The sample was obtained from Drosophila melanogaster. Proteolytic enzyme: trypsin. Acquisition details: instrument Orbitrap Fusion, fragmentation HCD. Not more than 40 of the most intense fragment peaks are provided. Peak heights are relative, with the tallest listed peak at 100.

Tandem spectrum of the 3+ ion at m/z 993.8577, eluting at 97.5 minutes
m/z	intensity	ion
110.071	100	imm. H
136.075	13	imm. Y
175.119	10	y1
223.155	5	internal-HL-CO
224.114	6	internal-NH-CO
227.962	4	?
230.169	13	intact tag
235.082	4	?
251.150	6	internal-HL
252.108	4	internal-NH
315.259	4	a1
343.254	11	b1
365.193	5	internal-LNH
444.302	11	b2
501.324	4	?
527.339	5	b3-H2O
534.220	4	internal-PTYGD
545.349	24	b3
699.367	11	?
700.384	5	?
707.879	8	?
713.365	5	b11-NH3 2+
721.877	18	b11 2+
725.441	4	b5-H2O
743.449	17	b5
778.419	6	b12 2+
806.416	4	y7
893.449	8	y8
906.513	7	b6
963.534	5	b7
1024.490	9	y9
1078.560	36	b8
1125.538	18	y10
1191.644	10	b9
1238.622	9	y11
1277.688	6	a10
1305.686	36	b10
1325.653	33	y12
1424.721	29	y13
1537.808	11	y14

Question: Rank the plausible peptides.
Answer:
1. [+229.1629]-LTTPTYGDLNHLVSLTMSGVTTC[+57.0215]LR | 99%

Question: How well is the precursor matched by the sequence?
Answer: Since the calculated m/z is 993.8542, the error works out to +3.5 ppm.

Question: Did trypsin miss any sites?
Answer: Count: 0.

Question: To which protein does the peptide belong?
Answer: Tubulin beta-1 chain (betaTub56D, Q24560), residues 217 to 241; number of other genes with the same peptide: 2.